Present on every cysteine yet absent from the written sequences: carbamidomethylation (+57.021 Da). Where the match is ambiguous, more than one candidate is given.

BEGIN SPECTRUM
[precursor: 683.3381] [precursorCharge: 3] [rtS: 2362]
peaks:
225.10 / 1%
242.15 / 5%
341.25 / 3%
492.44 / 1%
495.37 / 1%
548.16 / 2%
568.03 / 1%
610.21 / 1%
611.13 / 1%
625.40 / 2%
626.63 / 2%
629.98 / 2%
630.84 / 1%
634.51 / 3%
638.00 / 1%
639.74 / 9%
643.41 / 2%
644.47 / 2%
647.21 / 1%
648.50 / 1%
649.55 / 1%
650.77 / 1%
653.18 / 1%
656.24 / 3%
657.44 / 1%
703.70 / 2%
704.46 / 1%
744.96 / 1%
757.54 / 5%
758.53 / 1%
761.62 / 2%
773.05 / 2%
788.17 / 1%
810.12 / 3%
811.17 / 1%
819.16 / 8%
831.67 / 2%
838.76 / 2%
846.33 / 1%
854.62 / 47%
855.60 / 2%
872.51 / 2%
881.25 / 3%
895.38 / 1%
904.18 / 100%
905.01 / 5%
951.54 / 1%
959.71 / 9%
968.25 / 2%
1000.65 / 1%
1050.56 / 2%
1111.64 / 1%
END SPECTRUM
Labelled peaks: 757.54 = y7, 872.51 = y8 +D, 639.74 = y11²⁺ +NYK, 761.62 = y13²⁺ +DE, 819.16 = y14²⁺ +S[Formyl], 854.62 = y15²⁺ +A, 904.18 = y16²⁺ +V, 968.25 = y17²⁺ +Q, 242.15 = b2 +LQ, 341.25 = b3 +V, 810.12 = y14-H2O²⁺, 758.53 = y7 M+1
Ranking:
- LQVAS[Formyl]DENYKDPTNLQGK (prob. 0.90)
Modifications: formylation on S5; Molecular formula: C87H138N24O33; Precursor mass error: +3.2 ppm; Explained intensity: 72%; Backbone bonds with an ion: 8 of 17; Neutral mass: 2046.992 Da; Order not fixed by the main ion series: D6-E7, N8-K10, P12-K18

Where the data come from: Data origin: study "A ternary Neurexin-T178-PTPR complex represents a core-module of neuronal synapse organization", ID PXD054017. The study covers Mus musculus and Rattus norvegicus. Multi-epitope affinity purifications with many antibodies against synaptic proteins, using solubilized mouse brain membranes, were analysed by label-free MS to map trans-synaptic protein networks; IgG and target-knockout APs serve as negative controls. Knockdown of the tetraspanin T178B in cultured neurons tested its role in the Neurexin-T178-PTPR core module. Sample details: material: brain membrane fraction; treatment: control IgG affinity purification; method: Orbitrap Elite, CID top10. Protease used: trypsin. Fragmentation by CID. Low-resolution MS/MS; allow 0.5 m/z on fragment masses.